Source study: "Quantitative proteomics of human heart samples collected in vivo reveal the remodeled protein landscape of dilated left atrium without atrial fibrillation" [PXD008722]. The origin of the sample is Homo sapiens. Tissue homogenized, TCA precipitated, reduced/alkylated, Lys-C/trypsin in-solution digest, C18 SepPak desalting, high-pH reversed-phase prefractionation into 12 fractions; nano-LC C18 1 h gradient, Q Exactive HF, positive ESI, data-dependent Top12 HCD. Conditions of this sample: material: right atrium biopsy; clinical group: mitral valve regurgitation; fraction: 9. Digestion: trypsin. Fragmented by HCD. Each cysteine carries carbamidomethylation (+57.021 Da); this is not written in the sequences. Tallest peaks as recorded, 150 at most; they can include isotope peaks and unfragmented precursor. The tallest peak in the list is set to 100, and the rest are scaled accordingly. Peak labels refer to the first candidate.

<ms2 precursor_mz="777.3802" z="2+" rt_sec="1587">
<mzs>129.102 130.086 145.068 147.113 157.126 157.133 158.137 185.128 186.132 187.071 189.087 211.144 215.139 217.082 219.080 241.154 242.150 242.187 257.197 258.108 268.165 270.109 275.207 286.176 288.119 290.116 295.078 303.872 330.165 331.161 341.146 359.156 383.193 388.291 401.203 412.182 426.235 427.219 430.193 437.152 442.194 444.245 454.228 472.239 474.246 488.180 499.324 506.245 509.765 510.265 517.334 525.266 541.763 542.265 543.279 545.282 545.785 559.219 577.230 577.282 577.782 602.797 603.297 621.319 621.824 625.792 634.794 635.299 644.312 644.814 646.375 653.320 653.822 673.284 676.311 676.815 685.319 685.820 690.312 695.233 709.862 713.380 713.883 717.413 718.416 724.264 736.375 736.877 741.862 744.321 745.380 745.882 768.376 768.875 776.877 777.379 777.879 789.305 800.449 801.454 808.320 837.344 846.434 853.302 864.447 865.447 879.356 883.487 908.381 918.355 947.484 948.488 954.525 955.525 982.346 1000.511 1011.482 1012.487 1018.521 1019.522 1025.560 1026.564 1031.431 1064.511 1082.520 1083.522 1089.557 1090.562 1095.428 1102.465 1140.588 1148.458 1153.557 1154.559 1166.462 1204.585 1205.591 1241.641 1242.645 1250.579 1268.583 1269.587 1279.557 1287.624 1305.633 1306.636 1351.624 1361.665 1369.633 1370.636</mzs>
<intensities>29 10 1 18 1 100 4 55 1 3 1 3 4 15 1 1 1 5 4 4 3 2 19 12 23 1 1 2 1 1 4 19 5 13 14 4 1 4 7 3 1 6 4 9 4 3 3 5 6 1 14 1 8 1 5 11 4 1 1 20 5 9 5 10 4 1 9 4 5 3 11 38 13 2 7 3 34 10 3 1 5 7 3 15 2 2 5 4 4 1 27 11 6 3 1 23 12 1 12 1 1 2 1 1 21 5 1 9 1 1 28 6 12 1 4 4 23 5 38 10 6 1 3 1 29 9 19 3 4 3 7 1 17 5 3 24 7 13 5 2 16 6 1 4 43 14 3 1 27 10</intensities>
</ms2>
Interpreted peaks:
147.113,y1
275.207,y2
388.291,y3
517.334,y4
646.375,y5
717.413,y6
864.447,y7
1011.482,y8
506.245,y8^2
1082.520,y9
541.763,y9^2
1153.557,y10
577.282,y10^2
1268.583,y11
634.794,y11^2
1369.633,y12
685.319,y12^2
741.862,y13^2
185.128,b2
286.176,b3
401.203,b4
472.239,b5
543.279,b6
690.312,b7
837.344,b8
908.381,b9
1166.462,b11
1279.557,b12
129.102,y1-H2O
130.086,y1-NH3
257.197,y2-H2O
499.324,y4-H2O
800.449,y7-CH4SO
846.434,y7-H2O
947.484,y8-CH4SO
474.246,y8-CH4SO^2
1018.521,y9-CH4SO
1064.511,y9-H2O
509.765,y9-CH4SO^2
1089.557,y10-CH4SO
545.282,y10-CH4SO^2
1204.585,y11-CH4SO
1250.579,y11-H2O
602.797,y11-CH4SO^2
625.792,y11-H2O^2
1305.633,y12-CH4SO
1351.624,y12-H2O
653.320,y12-CH4SO^2
676.311,y12-H2O^2
709.862,y13-CH4SO^2
268.165,b3-H2O
383.193,b4-H2O
454.228,b5-H2O
525.266,b6-H2O
1102.465,b11-CH4SO
1148.458,b11-H2O
157.133,a2
444.245,a5
745.380,p-CH4SO^2
768.376,p-H2O^2
777.379,p^2
187.071,int. DA
189.087,int. TD-CO
215.139,int. IT
217.082,int. TD
219.080,int. AM(+15.99)
242.187,int. LK
258.108,int. DAA
270.109,int. TDA-H2O
288.119,int. TDA
290.116,int. AAM(+15.99)
295.078,int. M(+15.99)M(+15.99)
330.165,int. ITD
359.156,int. TDAA
437.152,int. AAM(+15.99)M(+15.99)
158.137,a2 13C
186.132,b2 13C
510.265,y9-CH4SO^2 13C
542.265,y9^2 13C
545.785,y10-CH4SO^2 13C
577.782,y10^2 13C
603.297,y11-CH4SO^2 13C
635.299,y11^2 13C
653.822,y12-CH4SO^2 13C
676.815,y12-H2O^2 13C
685.820,y12^2 13C
718.416,y6 13C
745.882,p-CH4SO^2 13C
768.875,p-H2O^2 13C
777.879,p^2 13C
801.454,y7-CH4SO 13C
865.447,y7 13C
948.488,y8-CH4SO 13C
1012.487,y8 13C
1019.522,y9-CH4SO 13C
1083.522,y9 13C
1090.562,y10-CH4SO 13C
1154.559,y10 13C
1205.591,y11-CH4SO 13C
1269.587,y11 13C
1306.636,y12-CH4SO 13C
1370.636,y12 13C
Suggested sequence: AITDAAM(+15.99)M(+15.99)AEELKK (0.99)
Modified residues: oxidation on M7 and oxidation on M8
Molecular formula: C64H112N16O24S2
Monoisotopic mass: 1552.7477 Da
Precursor error: -1.2 ppm
Matched intensity: 87%
Backbone bonds with an ion: 13 of 13
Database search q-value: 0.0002
Measured neutral mass: 1552.746 Da